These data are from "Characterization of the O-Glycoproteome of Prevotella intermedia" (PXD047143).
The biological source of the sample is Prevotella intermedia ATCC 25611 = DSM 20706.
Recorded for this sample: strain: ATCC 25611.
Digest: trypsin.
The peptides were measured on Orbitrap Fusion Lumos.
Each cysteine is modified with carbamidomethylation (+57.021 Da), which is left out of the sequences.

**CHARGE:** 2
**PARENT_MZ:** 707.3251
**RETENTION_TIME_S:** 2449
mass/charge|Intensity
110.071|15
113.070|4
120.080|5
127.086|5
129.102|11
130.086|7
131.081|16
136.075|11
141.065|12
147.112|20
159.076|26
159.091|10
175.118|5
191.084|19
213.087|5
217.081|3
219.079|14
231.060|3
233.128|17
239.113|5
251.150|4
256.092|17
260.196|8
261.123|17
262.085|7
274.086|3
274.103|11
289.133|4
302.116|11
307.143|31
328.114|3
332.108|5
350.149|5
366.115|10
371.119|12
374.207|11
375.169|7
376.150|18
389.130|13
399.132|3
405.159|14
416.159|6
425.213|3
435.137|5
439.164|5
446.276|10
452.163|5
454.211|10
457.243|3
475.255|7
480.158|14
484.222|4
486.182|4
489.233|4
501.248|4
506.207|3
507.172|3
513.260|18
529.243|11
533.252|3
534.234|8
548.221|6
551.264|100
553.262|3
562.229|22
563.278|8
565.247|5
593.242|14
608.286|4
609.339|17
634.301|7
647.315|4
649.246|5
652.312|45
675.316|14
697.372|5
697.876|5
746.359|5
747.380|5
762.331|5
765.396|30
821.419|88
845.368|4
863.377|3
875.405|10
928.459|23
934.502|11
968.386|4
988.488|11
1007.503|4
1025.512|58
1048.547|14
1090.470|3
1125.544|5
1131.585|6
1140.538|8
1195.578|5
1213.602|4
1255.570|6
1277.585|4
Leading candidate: GTDDPYLTPFCK
Reliability: 90%
PTMs: only the fixed ones; Calculated mass: 1412.6282 Da; Precursor error: +5.3 ppm; Cleavage: one end was not made by the enzyme
Assigned peaks: y1 = 147.11 | y2 = 307.14 | y3 = 454.21 | y4 = 551.26 | y5 = 652.31 | y6 = 765.40 | y7 = 928.46 | y8 = 1025.51 | y8(2+) = 513.26 | y9 = 1140.54 | y10 = 1255.57 | b2 = 159.08 | b3 = 274.10 | b4 = 389.13 | b5 = 486.18 | b6 = 649.25 | b7 = 762.33 | b8 = 863.38 | y1-H2O = 129.10 | y1-NH3 = 130.09 | y2-H2O = 289.13 | y4-H2O = 533.25 | y4-NH3 = 534.23 | y5-H2O = 634.30 | y6-H2O = 747.38 | y8-H2O = 1007.50 | b2-H2O = 141.07 | b3-H2O = 256.09 | b4-H2O = 371.12 | b8-H2O = 845.37 | a2 = 131.08 | internal DP = 213.09 | internal TD = 217.08 | internal DD = 231.06 | internal PY-CO = 233.13 | internal PY = 261.12 | internal DDP = 328.11 | internal TDD = 332.11 | internal PYL = 374.21 | internal DPY = 376.15 | internal PFC = 405.16 | internal PYLT = 475.26 | internal DPYL = 489.23 | internal TPFC = 506.21 | imm(F) = 120.08 | imm(Y) = 136.08